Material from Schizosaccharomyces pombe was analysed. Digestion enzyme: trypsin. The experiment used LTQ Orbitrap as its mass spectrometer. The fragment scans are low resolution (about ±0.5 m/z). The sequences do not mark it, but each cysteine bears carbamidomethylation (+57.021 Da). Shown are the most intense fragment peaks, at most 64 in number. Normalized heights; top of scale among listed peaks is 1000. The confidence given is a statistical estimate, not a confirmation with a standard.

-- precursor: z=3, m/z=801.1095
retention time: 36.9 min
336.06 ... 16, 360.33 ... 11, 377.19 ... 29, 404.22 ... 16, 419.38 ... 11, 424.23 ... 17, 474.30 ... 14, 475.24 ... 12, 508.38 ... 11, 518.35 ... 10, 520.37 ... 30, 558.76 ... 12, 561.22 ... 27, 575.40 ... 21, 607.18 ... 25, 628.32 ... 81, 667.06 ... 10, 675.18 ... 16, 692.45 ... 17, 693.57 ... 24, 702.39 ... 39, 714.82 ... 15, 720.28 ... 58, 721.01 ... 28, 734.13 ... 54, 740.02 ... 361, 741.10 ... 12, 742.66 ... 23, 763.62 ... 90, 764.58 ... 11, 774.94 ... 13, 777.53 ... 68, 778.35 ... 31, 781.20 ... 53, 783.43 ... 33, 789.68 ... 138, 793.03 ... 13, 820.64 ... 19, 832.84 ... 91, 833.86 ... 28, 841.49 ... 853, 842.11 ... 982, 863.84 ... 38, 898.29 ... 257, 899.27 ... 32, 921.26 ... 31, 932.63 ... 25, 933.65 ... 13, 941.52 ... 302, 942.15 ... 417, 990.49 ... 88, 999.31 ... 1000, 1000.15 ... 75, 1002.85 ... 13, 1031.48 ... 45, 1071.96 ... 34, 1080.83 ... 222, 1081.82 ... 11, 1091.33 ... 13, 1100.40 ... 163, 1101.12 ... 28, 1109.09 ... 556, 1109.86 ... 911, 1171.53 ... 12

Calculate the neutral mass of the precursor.
Result 2400.307 Da; calc: (m/z − 1.00728) × 3.

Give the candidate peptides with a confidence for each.
ALGYDSIPTVVVAASRPERPFR - 0.99

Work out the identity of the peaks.
999.31 [y18++], 841.49 [y15++], 1109.09 [y20++], 740.02 [y20+++], 941.52 [y17++], 898.29 [y16++], 1080.83 [y19++], 1100.40 [y20-H2O++ or y20-NH3++], 832.84 [y15-H2O++ or y15-NH3++], 990.49 [y18-NH3++ or y18-H2O++], 628.32 [y17+++], 777.53 [y21+++], 720.28 [b7], 702.39 [b7-H2O], 783.43 [y6-H2O], 520.37 [b5], 377.19 [a4], 932.63 [y17-H2O++], 607.18 [b6], 742.66 [y13++], 575.40 [y4]

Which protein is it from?
Small ribosomal subunit protein eS17B (rps1702, Q9P7J6), residues 108 to 129.

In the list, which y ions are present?
y4, y13, y15, y16, y17, y18, y19, y20 and y21.